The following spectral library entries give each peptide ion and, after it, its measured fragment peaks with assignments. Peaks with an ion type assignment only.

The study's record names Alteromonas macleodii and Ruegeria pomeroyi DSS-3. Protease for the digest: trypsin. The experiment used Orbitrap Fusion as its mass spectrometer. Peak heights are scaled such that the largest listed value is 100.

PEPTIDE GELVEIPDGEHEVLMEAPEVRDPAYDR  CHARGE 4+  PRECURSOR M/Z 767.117
- 159.076: 24 = a2
- 175.119: 48 = y1
- 185.165: 29 = int LV-28
- 187.071: 66 = b2
- 201.123: 14 = int VE-28
- 213.160: 19 = int LV
- 215.139: 36 = int EL-28
- 229.118: 34 = int VE
- 243.134: 14 = int EL
- 272.160: 15 = a3
- 300.155: 79 = b3
- 302.149: 22 = y5-18^2+
- 342.202: 20 = int ELV
- 399.152: 12 = int PDGE
- 496.251: 19 = y8^2+
- 528.270: 11 = b5
- 621.298: 86 = y5
- 644.817: 27 = y11^2+
- 676.326: 10 = y17^3+
- 738.346: 15 = y19^3+
- 774.860: 14 = y13^2+
- 809.042: 100 = y21^3+
- 831.400: 20 = y14^2+
- 846.735: 16 = y22^3+
- 880.935: 18 = y15^2+
- 945.455: 18 = y16^2+
- 1013.987: 16 = y17^2+
- 1213.061: 34 = y21^2+
Certainty: 99%